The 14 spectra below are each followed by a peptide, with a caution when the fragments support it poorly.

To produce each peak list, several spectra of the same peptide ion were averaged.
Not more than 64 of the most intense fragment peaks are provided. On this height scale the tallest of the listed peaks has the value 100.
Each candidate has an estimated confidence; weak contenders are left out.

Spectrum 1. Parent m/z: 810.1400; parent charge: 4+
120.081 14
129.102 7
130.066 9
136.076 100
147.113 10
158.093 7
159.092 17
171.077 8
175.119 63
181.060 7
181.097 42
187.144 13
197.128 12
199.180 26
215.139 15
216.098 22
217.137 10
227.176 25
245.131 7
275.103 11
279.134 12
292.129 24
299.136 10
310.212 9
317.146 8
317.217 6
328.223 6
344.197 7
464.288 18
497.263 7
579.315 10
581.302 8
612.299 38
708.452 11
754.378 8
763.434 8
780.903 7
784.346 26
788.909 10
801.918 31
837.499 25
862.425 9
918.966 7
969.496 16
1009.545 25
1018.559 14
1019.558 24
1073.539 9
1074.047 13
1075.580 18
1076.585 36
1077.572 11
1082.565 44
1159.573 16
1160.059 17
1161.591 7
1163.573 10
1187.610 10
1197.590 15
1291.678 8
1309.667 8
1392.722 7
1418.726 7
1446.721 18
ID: YQWTNNIGDAHTIGTRPDN[Deamidated]GMLSLGVSYR [very likely]
PTMs: deamidation on N19; Cleavages seen: 11 of 28; Source protein: Outer membrane protein A (ompA, P0A910); Taxon: Escherichia coli
Matched peaks:
136.076: imm(Y)
158.093: y1-NH3
159.092: imm(W)
175.119: y1
275.103: b2-NH3
292.129: b2
581.302: y5
754.378: y21 3+
862.425: y16 2+
918.966: y17 2+
969.496: y18 2+
1073.539: y20 2+
1074.047: y20 2+ isotope
1082.565: y10
1159.573: y22 2+
1160.059: y22 2+ isotope
1197.590: y11

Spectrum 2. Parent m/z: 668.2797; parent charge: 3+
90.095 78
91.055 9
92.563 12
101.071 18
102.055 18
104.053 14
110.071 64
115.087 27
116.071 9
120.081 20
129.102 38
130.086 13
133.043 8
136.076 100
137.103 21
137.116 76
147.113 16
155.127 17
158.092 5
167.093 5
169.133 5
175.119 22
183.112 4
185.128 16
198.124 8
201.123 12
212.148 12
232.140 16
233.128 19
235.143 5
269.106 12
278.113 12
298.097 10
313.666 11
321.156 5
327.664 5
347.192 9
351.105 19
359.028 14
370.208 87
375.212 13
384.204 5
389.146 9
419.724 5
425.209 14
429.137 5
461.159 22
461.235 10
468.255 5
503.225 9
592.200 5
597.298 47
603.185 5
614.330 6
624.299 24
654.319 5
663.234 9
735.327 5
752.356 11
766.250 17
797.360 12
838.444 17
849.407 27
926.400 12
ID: YC[Carbamidomethyl]HMACPYGAPQYNAEK [near certain]
PTMs: carbamidomethylation on C2; Cleavages seen: 10 of 16; Source protein: Probable anaerobic dimethyl sulfoxide reductase chain YnfG (ynfG, P0AAJ1); Taxon: Escherichia coli
Matched peaks:
101.071: imm(Q)
102.055: imm(E)
104.053: imm(M)
110.071: imm(H)
129.102: y1-H2O
130.086: y1-NH3
133.043: imm(C(cam))
136.076: imm(Y)
147.113: y1
347.192: y3
425.209: y7 2+
429.137: int C[Carbamidomethyl]HM
461.159: b3
461.235: y4
503.225: int PQYN
592.200: b4
624.299: y5
663.234: b5
735.327: y6-NH3
752.356: y6
766.250: b6
849.407: y7

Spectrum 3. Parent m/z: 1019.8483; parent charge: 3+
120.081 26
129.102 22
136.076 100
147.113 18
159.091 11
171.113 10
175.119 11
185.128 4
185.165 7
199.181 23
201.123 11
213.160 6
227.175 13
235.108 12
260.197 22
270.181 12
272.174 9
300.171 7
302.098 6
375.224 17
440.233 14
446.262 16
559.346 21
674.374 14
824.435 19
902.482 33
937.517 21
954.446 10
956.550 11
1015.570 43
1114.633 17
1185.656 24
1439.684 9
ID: WLANPELLEADADAEYAAVIDIDLADIK [very likely]
PTMs: none; Cleavages seen: 12 of 27; Source protein: Aconitate hydratase B (acnB, P36683); Taxon: Escherichia coli
Matched peaks:
129.102: y1-H2O
136.076: imm(Y)
147.113: y1
159.091: imm(W)
171.113: int AV
185.128: int LA
185.165: int VI-CO
199.181: int LL-CO
213.160: int VI
227.175: int LL
235.108: int YA
260.197: y2
272.174: a2
300.171: b2
302.098: int DAD
375.224: y3
446.262: y4
559.346: y5
674.374: y6
824.435: b7
902.482: y8
937.517: b8
1015.570: y9
1114.633: y10

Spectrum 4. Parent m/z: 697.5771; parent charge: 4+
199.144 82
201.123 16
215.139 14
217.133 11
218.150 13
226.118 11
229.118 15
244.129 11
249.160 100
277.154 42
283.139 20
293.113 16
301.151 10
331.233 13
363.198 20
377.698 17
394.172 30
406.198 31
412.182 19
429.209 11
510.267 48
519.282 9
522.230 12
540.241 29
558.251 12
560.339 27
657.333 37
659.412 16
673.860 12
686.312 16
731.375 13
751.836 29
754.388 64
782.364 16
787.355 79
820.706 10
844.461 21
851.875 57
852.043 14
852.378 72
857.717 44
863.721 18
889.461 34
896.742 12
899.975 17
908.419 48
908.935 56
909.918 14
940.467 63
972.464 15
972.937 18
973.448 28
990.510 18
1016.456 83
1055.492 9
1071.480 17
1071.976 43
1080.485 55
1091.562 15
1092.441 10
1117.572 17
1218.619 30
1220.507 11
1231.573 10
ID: VVEDGKQSELEAMC[Carbamidomethyl]RDWPFFSTR [near certain]
PTMs: carbamidomethylation on C14; Cleavages seen: 18 of 22; Source protein: Phosphoenolpyruvate carboxylase (ppc, P00864); Taxon: Escherichia coli
Matched peaks:
199.144: b2
201.123: int VE-CO
229.118: int VE
301.151: int DGK
363.198: y3
377.698: y6 2+
429.209: int DGKQ
510.267: y4
657.333: y5
686.312: y10 2+
751.836: y11 2+
754.388: y6
782.364: y19 3+
787.355: y12 2+
820.706: y20 3+
851.875: y13 2+
852.378: y13 2+ isotope
863.721: y21 3+
896.742: y22 3+
908.419: y14 2+
908.935: y14 2+ isotope
940.467: y7
972.464: b9
972.937: y15 2+
973.448: y15 2+ isotope
1016.456: y16 2+
1055.492: y8
1071.480: y17-H2O 2+
1071.976: y17-NH3 2+
1080.485: y17 2+

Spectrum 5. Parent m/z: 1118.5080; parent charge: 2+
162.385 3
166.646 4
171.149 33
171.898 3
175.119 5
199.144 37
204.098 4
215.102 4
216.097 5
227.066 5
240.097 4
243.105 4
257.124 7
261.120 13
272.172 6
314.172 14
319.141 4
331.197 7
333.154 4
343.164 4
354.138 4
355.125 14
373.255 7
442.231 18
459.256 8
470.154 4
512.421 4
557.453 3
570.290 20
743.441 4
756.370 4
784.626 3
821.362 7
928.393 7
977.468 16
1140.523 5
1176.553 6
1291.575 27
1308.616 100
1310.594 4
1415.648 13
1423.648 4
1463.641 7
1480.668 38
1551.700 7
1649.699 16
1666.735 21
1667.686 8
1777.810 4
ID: VVDQQN[Deamidated]AGDPAYRPMAGNFAN [near certain]
PTMs: deamidation on N6; Cleavages seen: 12 of 20; Source protein: Malate synthase G (glcB, P37330); Taxon: Escherichia coli
Matched peaks:
171.149: a2
199.144: b2
204.098: y2
215.102: int VD
243.105: int AGN
257.124: int QQ
314.172: b3
319.141: int GNF
333.154: y3-H2O
343.164: int VDQ
442.231: b4
570.290: b5
821.362: y8
928.393: b9
977.468: y9
1140.523: y10
1308.616: y12
1415.648: b13
1423.648: y13
1463.641: y14-NH3
1480.668: y14
1551.700: y15
1649.699: y16-NH3
1666.735: y16

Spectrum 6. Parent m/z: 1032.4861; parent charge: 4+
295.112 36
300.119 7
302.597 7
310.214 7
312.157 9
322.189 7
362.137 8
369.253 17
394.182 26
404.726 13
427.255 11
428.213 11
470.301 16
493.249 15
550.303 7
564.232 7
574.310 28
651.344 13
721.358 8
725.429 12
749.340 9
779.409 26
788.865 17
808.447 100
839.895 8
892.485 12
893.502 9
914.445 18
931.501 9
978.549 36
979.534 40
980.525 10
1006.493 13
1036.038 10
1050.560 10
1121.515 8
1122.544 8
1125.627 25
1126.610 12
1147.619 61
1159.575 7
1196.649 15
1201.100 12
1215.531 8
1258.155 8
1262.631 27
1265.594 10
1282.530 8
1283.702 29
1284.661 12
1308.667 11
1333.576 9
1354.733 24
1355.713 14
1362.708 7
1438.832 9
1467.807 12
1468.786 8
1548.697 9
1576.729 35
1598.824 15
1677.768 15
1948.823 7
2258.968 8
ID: YMVVIDPLVTETSTFWQN[Deamidated]HGESN[Deamidated]DVDPASIQTEVFR [likely]; else YMVVIDPLVTETSTFWQ[Deamidated]NHGESN[Deamidated]DVDPASIQTEVFR [long shot]
Positional isomers that this scan does not fully resolve.
Source protein: Formate dehydrogenase, nitrate-inducible, major subunit (fdnG, P24183); Taxon: Escherichia coli
Matched peaks (best match):
295.112: b2
310.214: int PLV
312.157: int VDP
322.189: y2
394.182: b3
427.255: int VVID
493.249: b4
550.303: y4
574.310: y10 2+
651.344: y5
721.358: b6
779.409: y6
839.895: y15 2+
892.485: y7
893.502: y7 isotope
931.501: b8
979.534: y8
980.525: y8 isotope
1050.560: y9
1147.619: y10
1262.631: y11

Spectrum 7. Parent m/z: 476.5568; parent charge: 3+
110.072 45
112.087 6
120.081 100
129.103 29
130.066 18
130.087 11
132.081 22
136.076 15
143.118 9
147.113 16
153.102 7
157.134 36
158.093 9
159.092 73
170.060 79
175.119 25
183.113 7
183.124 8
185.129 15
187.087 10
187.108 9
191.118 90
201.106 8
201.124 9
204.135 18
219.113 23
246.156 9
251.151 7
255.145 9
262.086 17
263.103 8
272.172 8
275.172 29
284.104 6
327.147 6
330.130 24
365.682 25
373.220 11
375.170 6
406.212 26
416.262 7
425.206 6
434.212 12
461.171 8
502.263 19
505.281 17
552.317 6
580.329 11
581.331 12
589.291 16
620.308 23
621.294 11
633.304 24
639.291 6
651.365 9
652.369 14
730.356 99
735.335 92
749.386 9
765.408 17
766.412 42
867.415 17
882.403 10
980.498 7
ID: WNM[Oxidation]LHPMETPR [near certain]
PTMs: oxidation on M3; Cleavages seen: 9 of 10
Matched peaks:
110.072: imm(H)
112.087: imm(R-NH3)
158.093: y1-NH3
159.092: imm(W)
175.119: y1
255.145: y2-NH3
272.172: y2
284.104: b2-NH3
365.682: y6 2+
373.220: y3
375.170: int NM[Oxidation]L
425.206: y7-H2O 2+
434.212: y7 2+
502.263: y4
589.291: y10-CH4SO 2+
621.294: y10 2+
633.304: y5
730.356: y6
867.415: y7
980.498: y8

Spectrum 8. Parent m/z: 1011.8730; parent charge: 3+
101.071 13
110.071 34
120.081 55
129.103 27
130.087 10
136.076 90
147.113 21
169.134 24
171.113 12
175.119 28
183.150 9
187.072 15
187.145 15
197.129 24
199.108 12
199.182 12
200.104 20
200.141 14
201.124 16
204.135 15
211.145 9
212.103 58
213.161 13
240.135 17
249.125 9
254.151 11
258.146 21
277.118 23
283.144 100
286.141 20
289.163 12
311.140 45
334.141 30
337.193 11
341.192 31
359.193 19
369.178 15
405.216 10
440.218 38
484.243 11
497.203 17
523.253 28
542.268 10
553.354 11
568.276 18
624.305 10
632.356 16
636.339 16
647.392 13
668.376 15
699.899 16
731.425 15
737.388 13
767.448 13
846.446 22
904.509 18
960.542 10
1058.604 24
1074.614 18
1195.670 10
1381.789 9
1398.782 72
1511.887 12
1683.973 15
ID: YFEGVTPNLDTITALPVQGLHVDLVHGK [very likely]
PTMs: none; Cleavages seen: 13 of 27; Source protein: 5-methyltetrahydropteroyltriglutamate--homocysteine methyltransferase (metE, P25665); Taxon: Escherichia coli
Matched peaks:
101.071: imm(Q)
110.071: imm(H)
120.081: imm(F)
129.103: y1-H2O
130.087: y1-NH3
136.076: imm(Y)
147.113: y1
169.134: int PV-CO
171.113: int GL
183.150: int LP-CO
187.072: int EG
197.129: int PV
199.108: int TP
201.124: int VT
204.135: y2
211.145: int LP
212.103: int PN
213.161: int LV
240.135: int GVT-H2O
249.125: int FE-CO
258.146: int GVT
277.118: int FE
283.144: a2
286.141: int EGV
311.140: b2
334.141: int FEG
341.192: y3
440.218: int PNLD
497.203: b4
553.354: y5
632.356: int PVQGLH
668.376: y6
699.899: y13 2+
767.448: y7
904.509: y8
1074.614: y10
1381.789: y13-NH3
1398.782: y13
1511.887: y14
1683.973: y16

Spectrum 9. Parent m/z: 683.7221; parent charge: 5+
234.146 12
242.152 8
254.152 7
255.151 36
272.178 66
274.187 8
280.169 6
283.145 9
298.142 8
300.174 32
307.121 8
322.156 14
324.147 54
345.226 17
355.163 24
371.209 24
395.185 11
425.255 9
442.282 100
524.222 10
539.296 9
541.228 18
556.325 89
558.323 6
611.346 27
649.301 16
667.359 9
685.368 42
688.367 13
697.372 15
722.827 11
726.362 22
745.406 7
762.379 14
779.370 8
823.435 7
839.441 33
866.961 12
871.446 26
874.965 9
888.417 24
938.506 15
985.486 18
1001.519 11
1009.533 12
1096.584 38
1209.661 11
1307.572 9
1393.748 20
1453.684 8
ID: WHAESEQYYLHLFAPEQ[Deamidated]ADLNWENPAVR [very likely]; else WHAESEQYYLHLFAPEQADLN[Deamidated]WENPAVR [long shot]
Positional isomers that this scan does not fully resolve.
PTMs: deamidation on Q17; Cleavages seen: 14 of 27; Source protein: Trehalose-6-phosphate hydrolase (treC, P28904); Taxon: Escherichia coli
Matched peaks (best match):
274.187: y2
283.145: int NPA
298.142: int APE
324.147: b2
345.226: y3
395.185: b3
425.255: y4-NH3
442.282: y4
524.222: b4
539.296: y5-NH3
556.325: y5
667.359: y6-H2O
685.368: y6
722.827: b11 2+
779.370: b12 2+
871.446: y7
888.417: b14 2+
985.486: y8
1307.572: b10

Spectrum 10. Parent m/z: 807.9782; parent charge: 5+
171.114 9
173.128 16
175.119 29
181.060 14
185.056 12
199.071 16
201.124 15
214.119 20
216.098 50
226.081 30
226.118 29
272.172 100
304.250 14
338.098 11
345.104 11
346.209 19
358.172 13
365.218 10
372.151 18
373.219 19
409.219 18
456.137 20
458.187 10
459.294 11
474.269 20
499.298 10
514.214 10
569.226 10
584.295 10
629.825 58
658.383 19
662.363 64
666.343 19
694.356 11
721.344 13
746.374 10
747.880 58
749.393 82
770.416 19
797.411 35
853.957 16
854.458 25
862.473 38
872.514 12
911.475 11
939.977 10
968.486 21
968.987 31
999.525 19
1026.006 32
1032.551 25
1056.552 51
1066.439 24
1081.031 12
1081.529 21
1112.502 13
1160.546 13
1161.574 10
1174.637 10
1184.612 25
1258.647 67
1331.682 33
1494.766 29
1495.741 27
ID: YDVC[Carbamidomethyl]FNHFFRARN[Deamidated]EQDGGDLVYFQGHISPGVYAR [toss-up]; else YDVC[Carbamidomethyl]FN[Deamidated]HFFRARNEQDGGDLVYFQGHISPGVYAR [toss-up]
Positional isomers that this scan does not fully resolve.
Matched peaks (best match):
173.128: int IS-CO
175.119: y1
201.124: int IS
345.104: int DGGD
409.219: y3
584.295: y11-NH3 2+
662.363: y6
666.343: y12 2+
747.880: y13 2+
749.393: y7
797.411: y14 2+
853.957: y15 2+
854.458: y15 2+ isotope
862.473: y8
911.475: y16 2+
939.977: y17 2+
968.486: y18 2+
968.987: y18 2+ isotope
999.525: y9
1026.006: y19 2+
1056.552: y10
1081.031: y20-H2O 2+
1081.529: y20-NH3 2+
1184.612: y11
1331.682: y12
1494.766: y13

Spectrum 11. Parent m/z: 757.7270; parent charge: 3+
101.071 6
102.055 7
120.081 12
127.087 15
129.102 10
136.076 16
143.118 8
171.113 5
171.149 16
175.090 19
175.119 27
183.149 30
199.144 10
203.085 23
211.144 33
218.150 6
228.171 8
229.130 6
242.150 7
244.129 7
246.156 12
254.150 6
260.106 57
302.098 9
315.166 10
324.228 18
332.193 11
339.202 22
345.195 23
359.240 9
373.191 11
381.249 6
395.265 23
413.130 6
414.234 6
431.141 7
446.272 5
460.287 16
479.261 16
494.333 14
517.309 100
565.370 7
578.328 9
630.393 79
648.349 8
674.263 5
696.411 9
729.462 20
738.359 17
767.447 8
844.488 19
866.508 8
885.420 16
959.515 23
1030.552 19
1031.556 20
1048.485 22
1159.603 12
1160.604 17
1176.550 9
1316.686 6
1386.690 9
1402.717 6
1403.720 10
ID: VVNSLGMLAPLQYFC[Carbamidomethyl]VFNAK [very likely]
PTMs: carbamidomethylation on C15; Cleavages seen: 9 of 19
Matched peaks:
101.071: imm(Q)
120.081: imm(F)
129.102: y1-H2O
136.076: imm(Y)
171.149: a2
199.144: b2
218.150: y2
315.166: y3-NH3
332.193: y3
479.261: y4
578.328: y5
738.359: y6
885.420: y7
1048.485: y8
1176.550: y9

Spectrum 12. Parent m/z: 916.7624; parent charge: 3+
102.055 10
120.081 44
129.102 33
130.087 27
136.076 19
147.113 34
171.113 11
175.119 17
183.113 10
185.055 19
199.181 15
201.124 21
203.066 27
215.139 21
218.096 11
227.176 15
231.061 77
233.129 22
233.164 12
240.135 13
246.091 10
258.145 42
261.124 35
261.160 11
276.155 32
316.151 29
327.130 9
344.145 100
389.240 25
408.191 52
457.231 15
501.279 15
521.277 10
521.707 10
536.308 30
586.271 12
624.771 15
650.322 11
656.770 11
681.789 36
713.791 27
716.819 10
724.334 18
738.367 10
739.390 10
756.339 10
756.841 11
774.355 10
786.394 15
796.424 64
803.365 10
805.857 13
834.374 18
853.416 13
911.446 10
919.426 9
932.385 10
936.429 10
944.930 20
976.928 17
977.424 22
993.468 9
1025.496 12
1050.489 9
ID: DDLLEVAM[Oxidation]ELENIALNDPYFIEK and a potassium ion in place of a proton (+37.956 Da), position not fixed by the fragments [near certain]
Source protein: Citrate synthase (gltA, P0ABH7); Taxon: Escherichia coli
Matched peaks:
102.055: imm(E)
120.081: imm(F)
129.102: y1-H2O
130.087: y1-NH3
136.076: imm(Y)
147.113: y1
171.113: int VA
199.181: int LL-CO
203.066: a2
227.176: int LL
231.061: b2
233.129: int PY-CO
233.164: int FI-CO
258.145: y2-H2O
261.124: int PY
261.160: int FI
276.155: y2
316.151: a3
327.130: int NDP
344.145: b3
389.240: y3
408.191: int PYF
457.231: b4
521.277: int PYFI
536.308: y4
586.271: b5
650.322: int PYFIE
738.367: b7-H2O
796.424: y6
911.446: y7
1025.496: y8

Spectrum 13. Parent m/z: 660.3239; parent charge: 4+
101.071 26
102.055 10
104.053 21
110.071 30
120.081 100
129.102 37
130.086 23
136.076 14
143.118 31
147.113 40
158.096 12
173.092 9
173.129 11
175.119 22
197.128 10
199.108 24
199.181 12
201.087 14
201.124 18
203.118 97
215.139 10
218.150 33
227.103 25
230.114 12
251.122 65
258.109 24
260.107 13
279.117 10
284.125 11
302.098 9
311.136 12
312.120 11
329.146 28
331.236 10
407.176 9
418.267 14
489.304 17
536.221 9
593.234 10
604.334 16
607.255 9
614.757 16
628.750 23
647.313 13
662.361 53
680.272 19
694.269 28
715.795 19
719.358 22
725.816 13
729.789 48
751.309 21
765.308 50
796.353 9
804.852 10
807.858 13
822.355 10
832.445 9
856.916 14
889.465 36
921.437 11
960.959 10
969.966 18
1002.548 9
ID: FMQEAVP[Oxidation]EGTGAM[Oxidation]AAIIGLDDASIAK [very likely]; else FM[Oxidation]QEAVPEGTGAM[Oxidation]AAIIGLDDASIAK [long shot]
Positional isomers that this scan does not fully resolve.
PTMs: oxidation on P7 and oxidation on M13; Cleavages seen: 14 of 25; Source protein: Malonyl CoA-acyl carrier protein transacylase (fabD, P0AAI9); Taxon: Escherichia coli
Matched peaks (best match):
101.071: imm(Q)
102.055: imm(E)
104.053: imm(M)
120.081: imm(F)
129.102: y1-H2O
130.086: y1-NH3
147.113: y1
201.124: y2-NH3
218.150: y2
230.114: int TGA
251.122: a2
279.117: b2
302.098: int DDA
311.136: int QEA-H2O
329.146: int QEA
331.236: y3
407.176: b3
418.267: y4
489.304: y5
536.221: b4
604.334: y6
607.255: b5
719.358: y7
832.445: y8
889.465: y9
1002.548: y10

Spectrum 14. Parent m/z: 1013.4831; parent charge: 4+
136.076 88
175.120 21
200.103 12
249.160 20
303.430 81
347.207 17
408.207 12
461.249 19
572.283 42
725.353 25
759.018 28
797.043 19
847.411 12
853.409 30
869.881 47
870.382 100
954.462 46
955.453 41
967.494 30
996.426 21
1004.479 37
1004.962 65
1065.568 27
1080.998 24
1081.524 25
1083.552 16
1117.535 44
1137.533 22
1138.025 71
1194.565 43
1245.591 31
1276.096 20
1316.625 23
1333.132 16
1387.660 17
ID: YIGN[Deamidated]GDRAETYTGGLKYDANNIYLAAQYTQTYNATR [likely]; else YIGNGDRAETYTGGLKYDAN[Deamidated]NIYLAAQYTQTYNATR [long shot]
Positional isomers that this scan does not fully resolve.
Source protein: Outer membrane porin C (ompC, P06996); Taxon: Escherichia coli
Matched peaks (best match):
136.076: imm(Y)
175.120: y1
200.103: int AQ
249.160: a2
347.207: y3
461.249: y4
725.353: y6
759.018: b21 3+
853.409: y7
954.462: y8
955.453: y8 isotope
1080.998: b20 2+
1117.535: y9
1138.025: b21 2+
1194.565: b22 2+
1245.591: y10
1276.096: b23 2+
1316.625: y11
1387.660: y12

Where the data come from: organism=Escherichia coli. Which fragmentation method? HCD.